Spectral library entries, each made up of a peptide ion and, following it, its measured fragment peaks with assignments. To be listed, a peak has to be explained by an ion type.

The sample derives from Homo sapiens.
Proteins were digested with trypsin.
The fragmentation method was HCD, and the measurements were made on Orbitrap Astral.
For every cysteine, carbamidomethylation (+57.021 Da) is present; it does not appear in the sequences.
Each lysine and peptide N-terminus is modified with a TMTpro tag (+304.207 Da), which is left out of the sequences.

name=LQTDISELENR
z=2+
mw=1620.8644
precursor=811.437
112.0863	11 (imm R-NH3)
175.1179	35 (y1)
289.1612	81 (y2)
305.2162	27 (tag ion)
390.3035	14 (a1)
418.2987	56 (b1)
531.2874	29 (y4)
546.3614	20 (b2)
747.3712	28 (y6)
762.4328	41 (b4)
802.9237	34 (prec-NH3++)
860.4494	100 (y7)
875.5081	25 (b5)
975.4932	30 (y8)
1076.5249	22 (y9)
1091.5902	38 (b7)
1186.5638	10 (y10-H2O)
Chance of being right: 99%

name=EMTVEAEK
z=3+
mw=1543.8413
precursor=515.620
226.1627	7 (y1++)
281.6776	29 (y2-H2O++)
330.1665	8 (internal TVE)
433.3111	14 (y1-H2O)
434.2548	47 (b1)
451.3193	100 (y1)
461.2100	5 (internal MTVE)
562.3505	12 (y2-H2O)
565.2948	18 (b2)
580.3647	39 (y2)
638.3579	14 (a3)
648.3364	45 (b3-H2O)
651.4005	25 (y3)
666.3510	44 (b3)
737.4150	6 (a4)
747.3990	27 (b4-H2O)
762.4269	6 (y4-H2O)
765.4116	24 (b4)
780.4543	12 (y4)
866.4631	9 (a5)
894.4680	11 (b5)
965.4971	7 (b6)
Chance of being right: 99%

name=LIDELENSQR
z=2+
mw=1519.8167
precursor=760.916
175.1188	52 (y1)
303.1773	19 (y2)
305.2133	20 (tag ion)
358.1595	20 (internal IDE)
390.2112	37 (y3)
418.2960	76 (b1)
504.2497	94 (y4)
646.4122	12 (b3)
746.3790	37 (y6)
752.3927	26 (prec-NH3++)
775.4546	54 (b4)
875.4239	100 (y7)
973.4253	16 (y8-NH3)
990.4609	22 (y8)
1103.5374	66 (y9)
Chance of being right: 99%